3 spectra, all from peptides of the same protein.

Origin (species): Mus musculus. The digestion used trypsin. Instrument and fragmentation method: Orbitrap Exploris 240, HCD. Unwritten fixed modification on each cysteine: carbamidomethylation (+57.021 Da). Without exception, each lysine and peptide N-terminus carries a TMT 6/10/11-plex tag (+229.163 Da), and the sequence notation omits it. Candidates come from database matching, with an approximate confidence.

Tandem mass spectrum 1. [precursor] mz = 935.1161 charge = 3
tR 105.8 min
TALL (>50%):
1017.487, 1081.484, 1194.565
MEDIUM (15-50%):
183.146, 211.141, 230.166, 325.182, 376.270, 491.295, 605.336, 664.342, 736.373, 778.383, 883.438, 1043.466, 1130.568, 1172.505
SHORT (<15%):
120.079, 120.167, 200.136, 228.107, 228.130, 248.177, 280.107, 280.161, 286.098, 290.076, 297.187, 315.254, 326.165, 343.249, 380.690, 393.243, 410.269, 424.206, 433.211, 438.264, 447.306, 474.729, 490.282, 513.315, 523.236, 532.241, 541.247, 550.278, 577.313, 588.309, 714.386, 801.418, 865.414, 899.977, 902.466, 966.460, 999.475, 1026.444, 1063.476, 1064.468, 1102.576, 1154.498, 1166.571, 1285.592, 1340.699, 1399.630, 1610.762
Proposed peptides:
1. LM[Oxidation]SSNSTDLPLNIECFMNDK | 0.99
Ions assigned:
120.08: immonium F
183.15: int LP-CO
200.14: int LN-CO
211.14: int LP
228.13: int LN
230.17: intact tag
290.08: int EC
315.25: a1
325.18: int PLN
326.17: int DLP
343.25: b1
376.27: y1
438.26: int LPLN
490.28: b2
491.30: y2
513.32: b3-CH4SO
577.31: b3
588.31: y3-NH3
605.34: y3
664.34: b4
714.39: b5-CH4SO
736.37: y4
778.38: b5
801.42: b6-CH4SO
865.41: b6
883.44: y5
902.47: b7-CH4SO
966.46: b7
1017.49: b8-CH4SO
1026.44: y6-NH3
1043.47: y6
1063.48: b8-H2O
1064.47: b8-NH3
1081.48: b8
1130.57: b9-CH4SO
1154.50: y7-H2O
1166.57: a9
1172.51: y7
1194.57: b9
1285.59: y8
1340.70: b11-CH4SO
1399.63: y9

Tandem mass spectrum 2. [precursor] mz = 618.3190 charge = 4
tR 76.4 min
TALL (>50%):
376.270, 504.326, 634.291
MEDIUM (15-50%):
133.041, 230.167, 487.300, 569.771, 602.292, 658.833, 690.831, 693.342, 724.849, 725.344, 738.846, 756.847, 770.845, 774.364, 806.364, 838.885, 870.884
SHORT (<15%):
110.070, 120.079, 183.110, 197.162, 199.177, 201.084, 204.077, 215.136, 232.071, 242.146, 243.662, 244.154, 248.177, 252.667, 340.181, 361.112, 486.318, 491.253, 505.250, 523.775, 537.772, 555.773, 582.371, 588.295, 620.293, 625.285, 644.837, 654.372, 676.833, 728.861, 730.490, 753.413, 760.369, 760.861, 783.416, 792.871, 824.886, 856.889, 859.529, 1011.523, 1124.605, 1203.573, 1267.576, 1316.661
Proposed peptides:
1. M[Oxidation]NRSQFEELCAELLQK | 0.99
Ions assigned:
120.08: immonium F
133.04: immonium C(cam)
201.08: int AE
204.08: int CA-CO
230.17: intact tag
232.07: int CA
242.15: int LQ
244.15: y2-NH3^2
252.67: y2^2
361.11: int CAE
376.27: y1
486.32: y2-H2O
487.30: y2-NH3
504.33: y2
505.25: b6^2
569.77: b7^2
625.29: b8-H2O^2
634.29: b8^2
690.83: b9^2
730.49: y4
770.85: b10^2
806.36: b11^2
859.53: y5
870.88: b12^2
1203.57: b8-CH4SO
1267.58: b8
1316.66: b9-CH4SO

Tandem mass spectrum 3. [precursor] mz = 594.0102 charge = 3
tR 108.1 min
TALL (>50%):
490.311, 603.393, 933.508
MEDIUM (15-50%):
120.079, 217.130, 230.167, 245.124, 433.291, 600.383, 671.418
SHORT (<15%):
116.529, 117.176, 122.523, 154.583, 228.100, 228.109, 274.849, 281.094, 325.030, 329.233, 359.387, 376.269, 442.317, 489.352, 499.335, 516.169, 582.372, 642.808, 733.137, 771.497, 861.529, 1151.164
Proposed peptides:
1. VLGTAFDPFLGGK | 0.99
Ions assigned:
120.08: immonium F
217.13: int PF-CO
230.17: intact tag
245.12: int PF
329.23: b1
376.27: y1
433.29: y2
442.32: b2
490.31: y3
499.34: b3
582.37: b4-H2O
600.38: b4
603.39: y4
671.42: b5
933.51: b7

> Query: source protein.
Heat shock protein 105 kDa (Hsph1, Q61699).

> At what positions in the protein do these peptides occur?
VLGTAFDPFLGGK (222-234), LMSSNSTDLPLNIECFMNDK (276-295), MNRSQFEELCAELLQK (301-316).

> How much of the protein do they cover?
They account for 49 of the protein's 858 residues (6%).